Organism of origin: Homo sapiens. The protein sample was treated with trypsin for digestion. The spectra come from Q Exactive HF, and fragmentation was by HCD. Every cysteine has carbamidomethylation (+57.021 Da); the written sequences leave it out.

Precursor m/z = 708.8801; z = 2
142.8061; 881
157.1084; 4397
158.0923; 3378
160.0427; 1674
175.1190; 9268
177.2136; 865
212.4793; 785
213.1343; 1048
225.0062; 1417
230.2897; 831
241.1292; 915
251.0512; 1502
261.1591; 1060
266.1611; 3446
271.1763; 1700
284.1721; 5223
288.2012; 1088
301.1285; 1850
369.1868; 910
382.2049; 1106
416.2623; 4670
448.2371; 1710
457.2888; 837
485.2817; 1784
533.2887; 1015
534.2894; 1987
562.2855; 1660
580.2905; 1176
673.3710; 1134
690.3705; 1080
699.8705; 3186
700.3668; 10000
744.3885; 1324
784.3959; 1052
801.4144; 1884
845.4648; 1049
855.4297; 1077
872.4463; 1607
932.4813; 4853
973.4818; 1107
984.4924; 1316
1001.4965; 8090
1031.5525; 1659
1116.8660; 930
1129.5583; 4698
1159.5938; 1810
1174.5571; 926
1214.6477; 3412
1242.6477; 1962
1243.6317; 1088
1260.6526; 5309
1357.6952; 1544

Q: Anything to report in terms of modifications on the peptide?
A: No, nothing to report.

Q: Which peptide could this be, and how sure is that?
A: RTQVSTQAEQLR [confident]

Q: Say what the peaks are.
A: 157.11 -> y1-H2O, 158.09 -> y1-NH3, 175.12 -> y1, 241.13 -> b2-NH3, 271.18 -> y2-NH3, 288.20 -> y2, 369.19 -> b3-NH3, 416.26 -> y3, 457.29 -> a4, 485.28 -> b4, 673.37 -> b6, 699.87 -> parent-H2O(2+), 700.37 -> parent-NH3(2+), 744.39 -> y6, 784.40 -> b7-NH3, 801.41 -> b7, 855.43 -> b8-NH3, 872.45 -> b8, 932.48 -> y8, 984.49 -> b9-NH3, 1001.50 -> b9, 1031.55 -> y9, 1129.56 -> b10, 1159.59 -> y10, 1214.65 -> a11, 1242.65 -> b11, 1243.63 -> y11-NH3, 1260.65 -> y11